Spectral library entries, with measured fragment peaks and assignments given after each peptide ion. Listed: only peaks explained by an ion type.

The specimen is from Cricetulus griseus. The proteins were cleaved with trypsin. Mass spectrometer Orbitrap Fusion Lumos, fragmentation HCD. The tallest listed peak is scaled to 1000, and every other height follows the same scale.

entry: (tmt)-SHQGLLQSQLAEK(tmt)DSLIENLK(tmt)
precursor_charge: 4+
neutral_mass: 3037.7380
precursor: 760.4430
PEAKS
[1160.673, 51] y(8);
[1087.628, 59] y(15)^2;
[1079.116, 61] y(15)-NH3^2;
[1045.646, 96] y(7);
[1023.598, 167] y(14)^2;
[997.560, 60] b(14)^2;
[993.569, 89] b(7);
[980.082, 49] y(13)^2;
[971.570, 67] y(13)-NH3^2;
[916.052, 191] y(12)^2;
[865.511, 261] b(6);
[859.510, 309] y(11)^2;
[845.530, 135] y(5);
[823.991, 89] y(10)^2;
[752.426, 370] b(5);
[732.446, 313] y(4);
[724.431, 171] a(5);
[673.372, 60] internal AEK(tmt)D;
[639.342, 253] b(4);
[604.833, 83] b(9)^2;
[603.404, 260] y(3);
[595.829, 72] b(9)-H2O^2;
[586.377, 82] y(3)-NH3;
[582.321, 139] b(3);
[540.806, 87] b(8)^2;
[531.800, 115] b(8)-H2O^2;
[497.289, 214] b(7)^2;
[489.361, 179] y(2);
[454.261, 272] b(2);
[433.259, 166] b(6)^2;
[376.717, 534] b(5)^2;
[376.277, 476] y(1);
[320.175, 1000] b(4)^2;
[317.202, 54] b(1);
[291.664, 215] b(3)^2;
[242.150, 60] internal LQ;
[230.170, 559] intact tag;
[216.098, 67] internal QS
//
Confidence: almost certain, 99%

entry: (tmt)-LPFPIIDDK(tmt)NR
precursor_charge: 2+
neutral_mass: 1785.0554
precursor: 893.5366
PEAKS
[1443.819, 545] y(10);
[1426.793, 103] y(10)-NH3;
[1425.809, 28] y(10)-H2O;
[1346.764, 48] y(9);
[1199.697, 218] y(8);
[1182.670, 69] y(8)-NH3;
[1140.651, 18] b(8);
[1102.644, 26] y(7);
[989.559, 46] y(6);
[972.532, 26] y(6)-NH3;
[876.475, 40] y(5);
[859.448, 32] y(5)-NH3;
[761.448, 232] y(4);
[744.421, 70] y(4)-NH3;
[722.413, 68] y(10)^2;
[673.886, 27] y(9)^2;
[646.421, 245] y(3);
[629.394, 73] y(3)-NH3;
[600.352, 97] y(8)^2;
[587.377, 66] b(3);
[559.382, 57] a(3);
[440.307, 44] b(2);
[439.255, 21] internal PIID;
[343.255, 382] b(1);
[315.260, 389] a(1);
[245.129, 46] internal PF;
[230.170, 1000] intact tag;
[217.134, 60] internal PF-CO;
[211.144, 30] internal PI;
[183.149, 31] internal PI-CO;
[175.119, 53] y(1);
[120.081, 24] immonium F
//
Confidence: almost certain, 99%

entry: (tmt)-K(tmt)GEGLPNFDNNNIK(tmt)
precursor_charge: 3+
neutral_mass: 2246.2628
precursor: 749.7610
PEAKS
[1304.680, 118] y(9);
[1287.655, 75] y(9)-NH3;
[1207.628, 51] y(8);
[1154.695, 103] b(7);
[1093.586, 94] y(7);
[946.517, 163] y(6);
[943.599, 408] b(5);
[929.491, 64] y(6)-NH3;
[915.604, 569] a(5);
[831.491, 211] y(5);
[830.515, 377] b(4);
[822.942, 58] b(11)^2;
[814.463, 67] y(5)-NH3;
[773.493, 158] b(3);
[765.921, 93] b(10)^2;
[744.087, 70] prec-NH3^3;
[717.447, 144] y(4);
[708.899, 234] b(9)^2;
[603.404, 256] y(3);
[587.429, 129] b(1);
[577.851, 369] b(7)^2;
[520.830, 71] b(6)^2;
[489.361, 243] y(2);
[474.199, 81] internal PNFD;
[472.303, 431] b(5)^2;
[415.761, 484] b(4)^2;
[387.250, 197] b(3)^2;
[376.277, 745] y(1);
[230.170, 1000] intact tag;
[212.103, 157] internal PN;
[120.081, 70] immonium F
//
Confidence: almost certain, 99%

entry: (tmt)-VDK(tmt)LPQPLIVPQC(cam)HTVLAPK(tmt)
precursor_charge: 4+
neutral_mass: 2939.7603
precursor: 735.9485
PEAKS
[914.606, 155] b(4);
[781.508, 353] b(10)^2;
[756.521, 158] y(5);
[731.973, 412] b(9)^2;
[729.092, 165] b(15)^3;
[695.406, 78] b(14)^3;
[675.432, 448] b(8)^2;
[657.450, 221] y(4);
[618.893, 80] b(7)^2;
[570.364, 491] b(6)^2;
[544.366, 315] y(3);
[506.333, 113] b(5)^2;
[473.328, 829] y(2);
[457.807, 122] b(4)^2;
[444.265, 80] b(2);
[436.256, 76] internal LPQP;
[423.299, 68] internal PLIV;
[401.267, 156] b(3)^2;
[386.151, 83] internal PQC(cam);
[376.276, 425] y(1);
[329.239, 114] b(1);
[324.228, 71] internal PLI;
[230.170, 1000] intact tag
//
Confidence: almost certain, 99%